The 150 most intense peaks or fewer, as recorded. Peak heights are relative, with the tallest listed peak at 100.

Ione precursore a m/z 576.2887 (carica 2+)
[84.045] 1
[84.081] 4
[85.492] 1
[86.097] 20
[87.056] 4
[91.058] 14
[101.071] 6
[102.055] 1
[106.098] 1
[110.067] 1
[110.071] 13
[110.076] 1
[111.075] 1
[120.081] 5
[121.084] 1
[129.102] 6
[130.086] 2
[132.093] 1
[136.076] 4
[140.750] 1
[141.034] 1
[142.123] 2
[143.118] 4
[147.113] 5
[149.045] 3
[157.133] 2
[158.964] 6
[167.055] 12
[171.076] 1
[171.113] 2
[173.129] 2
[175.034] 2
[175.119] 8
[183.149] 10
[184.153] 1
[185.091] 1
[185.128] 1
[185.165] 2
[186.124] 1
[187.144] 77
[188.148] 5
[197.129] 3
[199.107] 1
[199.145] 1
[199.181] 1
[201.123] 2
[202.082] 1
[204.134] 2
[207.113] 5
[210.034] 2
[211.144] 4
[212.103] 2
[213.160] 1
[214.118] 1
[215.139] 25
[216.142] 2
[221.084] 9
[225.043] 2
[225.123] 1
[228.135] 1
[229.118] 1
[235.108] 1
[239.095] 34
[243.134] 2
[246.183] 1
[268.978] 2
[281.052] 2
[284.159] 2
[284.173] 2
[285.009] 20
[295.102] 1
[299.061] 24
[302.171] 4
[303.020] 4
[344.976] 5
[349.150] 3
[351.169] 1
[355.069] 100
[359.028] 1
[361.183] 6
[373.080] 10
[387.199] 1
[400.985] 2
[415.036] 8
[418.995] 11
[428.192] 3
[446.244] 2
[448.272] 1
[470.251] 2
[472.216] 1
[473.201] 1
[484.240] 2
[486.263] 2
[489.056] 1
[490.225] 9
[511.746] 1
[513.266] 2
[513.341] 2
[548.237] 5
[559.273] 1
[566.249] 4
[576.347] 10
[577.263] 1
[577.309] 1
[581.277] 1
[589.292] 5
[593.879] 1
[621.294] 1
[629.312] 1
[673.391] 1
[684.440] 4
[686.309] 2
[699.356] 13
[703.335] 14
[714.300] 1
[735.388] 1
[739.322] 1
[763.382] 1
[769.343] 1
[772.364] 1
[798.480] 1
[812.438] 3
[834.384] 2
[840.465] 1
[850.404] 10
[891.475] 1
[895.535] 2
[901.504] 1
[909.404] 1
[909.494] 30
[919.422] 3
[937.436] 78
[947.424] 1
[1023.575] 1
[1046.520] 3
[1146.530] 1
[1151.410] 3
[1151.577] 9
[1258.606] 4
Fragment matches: 84.05 (imm E-H2O), 86.10 (imm L/I), 87.06 (imm N), 102.06 (imm E), 120.08 (imm F), 121.08 (imm F isotope), 175.12 (y1), 187.14 (a2), 188.15 (a2 isotope), 197.13 (b2-H2O), 215.14 (b2), 216.14 (b2 isotope), 284.16 (b3-H2O), 302.17 (b3), 349.15 (internal SFN), 361.18 (y3), 472.22 (y4-H2O), 473.20 (y4-NH3), 490.23 (y4), 589.29 (y5), 686.31 (y6-NH3), 703.34 (y6), 850.40 (y7), 919.42 (y8-H2O), 937.44 (y8)
Candidate peptides: {"TISFNVEGER": 0.99}
Modifications: none | Mass error: +0.9 ppm | Cleavages seen: 7 of 9 | Species: Candidatus Nitrosocaldus | Neutral mass: 1150.563 Da

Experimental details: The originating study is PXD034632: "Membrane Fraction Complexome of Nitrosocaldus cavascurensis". Derived from Candidatus Nitrosocaldus cavascurensis. Sample conditions: material: cell membrane fraction; medium: freshwater medium with 1 mM ammonium chloride and 1 mM pyruvate; setting: bioreactor batch culture at 68 °C, pH 7.0; extract: n-dodecyl-beta-D-maltoside solubilized membrane proteins, blue-native PAGE gel bands. The proteins underwent trypsin digestion. The mass spectrometer was Q Exactive HF. Where isotope peaks gave a fragment's charge, it was converted to its singly charged m/z.